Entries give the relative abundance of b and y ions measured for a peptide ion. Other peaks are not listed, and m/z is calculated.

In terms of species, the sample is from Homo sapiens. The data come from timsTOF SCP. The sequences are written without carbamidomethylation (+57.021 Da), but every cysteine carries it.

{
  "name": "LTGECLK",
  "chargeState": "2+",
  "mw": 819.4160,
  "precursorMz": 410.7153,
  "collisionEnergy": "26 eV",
  "ms2": [[215.139, 55, "b2"], [420.228, 34, "y3"], [549.270, 30, "y4"], [561.234, 40, "b5"], [606.292, 100, "y5"], [707.339, 94, "y6"]]
}

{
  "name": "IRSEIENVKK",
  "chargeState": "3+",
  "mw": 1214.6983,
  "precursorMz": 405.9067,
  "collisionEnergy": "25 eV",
  "ms2": [[243.637, 22, "b4++"], [275.208, 16, "y2"], [300.179, 4, "b5++"], [357.224, 8, "b3"], [374.276, 14, "y3"], [486.267, 100, "b4"], [488.319, 23, "y4"], [551.814, 19, "y9++"], [599.351, 17, "b5"], [617.362, 30, "y5"], [728.394, 9, "b6"], [730.446, 2, "y6"], [842.437, 4, "b7"], [946.520, 14, "y8"]]
}

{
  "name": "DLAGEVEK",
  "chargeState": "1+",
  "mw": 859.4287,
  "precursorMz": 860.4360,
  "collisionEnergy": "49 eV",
  "ms2": [[300.155, 63, "b3"], [357.177, 60, "b4"], [375.224, 100, "y3"], [486.219, 43, "b5"], [504.266, 63, "y4"], [561.288, 34, "y5"], [585.288, 52, "b6"], [632.325, 45, "y6"], [714.330, 48, "b7"], [745.409, 73, "y7"]]
}

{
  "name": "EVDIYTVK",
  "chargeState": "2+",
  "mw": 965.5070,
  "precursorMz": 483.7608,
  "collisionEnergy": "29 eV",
  "ms2": [[246.181, 31, "y2"], [344.145, 37, "b3"], [347.229, 37, "y3"], [510.292, 100, "y4"], [623.376, 48, "y5"], [738.403, 81, "y6"], [837.472, 6, "y7"]]
}

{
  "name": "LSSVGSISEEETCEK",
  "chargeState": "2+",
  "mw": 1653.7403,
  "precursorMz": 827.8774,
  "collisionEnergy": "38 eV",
  "ms2": [[387.224, 50, "b4"], [444.245, 65, "b5"], [531.277, 100, "b6"], [644.361, 51, "b7"], [666.276, 30, "y5"], [731.393, 38, "b8"], [795.319, 40, "y6"], [924.362, 38, "y7"], [989.479, 80, "b10"], [1011.394, 38, "y8"], [1118.521, 35, "b11"], [1124.478, 79, "y9"], [1268.531, 44, "y11"], [1454.631, 25, "y13"]]
}

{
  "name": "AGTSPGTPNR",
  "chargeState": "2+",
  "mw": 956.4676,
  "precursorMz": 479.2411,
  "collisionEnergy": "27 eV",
  "ms2": [[386.215, 32, "y3"], [544.284, 53, "y5"], [641.337, 100, "y6"], [728.369, 66, "y7"], [783.363, 41, "b9"]]
}

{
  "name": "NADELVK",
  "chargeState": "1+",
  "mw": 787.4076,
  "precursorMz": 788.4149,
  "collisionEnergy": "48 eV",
  "ms2": [[246.181, 33, "y2"], [301.114, 31, "b3"], [359.265, 25, "y3"], [430.157, 100, "b4"], [488.308, 37, "y4"], [543.241, 82, "b5"], [603.335, 16, "y5"], [642.309, 19, "b6"], [674.372, 36, "y6"]]
}

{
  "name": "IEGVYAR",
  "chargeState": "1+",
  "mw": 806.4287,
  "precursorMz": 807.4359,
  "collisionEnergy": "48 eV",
  "ms2": [[243.134, 19, "b2"], [300.155, 43, "b3"], [399.224, 100, "b4"], [409.219, 29, "y3"], [508.288, 45, "y4"], [562.287, 61, "b5"], [565.309, 78, "y5"], [633.324, 47, "b6"]]
}

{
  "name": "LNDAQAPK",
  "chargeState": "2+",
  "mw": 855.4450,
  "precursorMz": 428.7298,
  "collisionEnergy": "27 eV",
  "ms2": [[244.166, 100, "y2"], [315.203, 76, "y3"], [443.261, 93, "y4"], [514.298, 84, "y5"], [613.294, 81, "b6"], [629.325, 49, "y6"], [710.347, 21, "b7"], [743.368, 75, "y7"]]
}

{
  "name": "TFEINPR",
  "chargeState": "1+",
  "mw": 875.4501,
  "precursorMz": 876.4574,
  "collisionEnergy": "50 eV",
  "ms2": [[249.123, 50, "b2"], [272.172, 100, "y2"], [378.166, 15, "b3"], [386.215, 62, "y3"], [491.250, 50, "b4"], [499.299, 65, "y4"], [605.293, 36, "b5"], [628.341, 58, "y5"], [775.410, 60, "y6"]]
}

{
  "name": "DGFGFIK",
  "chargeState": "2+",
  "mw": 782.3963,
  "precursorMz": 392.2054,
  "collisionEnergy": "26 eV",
  "ms2": [[260.197, 43, "y2"], [320.124, 54, "b3"], [377.146, 36, "b4"], [464.287, 100, "y4"], [611.355, 50, "y5"], [668.377, 70, "y6"]]
}

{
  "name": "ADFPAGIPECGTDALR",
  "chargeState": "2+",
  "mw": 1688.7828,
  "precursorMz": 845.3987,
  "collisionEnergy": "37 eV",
  "ms2": [[334.140, 50, "b3"], [502.230, 45, "b5"], [559.251, 55, "b6"], [575.315, 39, "y5"], [632.336, 22, "y6"], [672.335, 70, "b7"], [769.388, 69, "b8"], [792.367, 40, "y7"], [1018.462, 100, "y9"], [1356.658, 38, "y13"]]
}

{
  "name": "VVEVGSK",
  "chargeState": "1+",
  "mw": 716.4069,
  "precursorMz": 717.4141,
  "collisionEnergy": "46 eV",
  "ms2": [[234.145, 49, "y2"], [291.166, 39, "y3"], [328.187, 100, "b3"], [390.235, 56, "y4"], [427.255, 31, "b4"], [484.277, 29, "b5"], [519.277, 40, "y5"], [571.309, 43, "b6"], [618.346, 30, "y6"]]
}

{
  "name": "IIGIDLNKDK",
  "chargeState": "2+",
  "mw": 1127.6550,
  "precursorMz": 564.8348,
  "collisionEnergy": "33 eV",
  "ms2": [[262.140, 19, "y2"], [284.197, 35, "b3"], [390.235, 27, "y3"], [504.278, 39, "y4"], [617.362, 42, "y5"], [732.389, 58, "y6"], [845.473, 23, "y7"], [902.494, 100, "y8"], [1015.578, 20, "y9"]]
}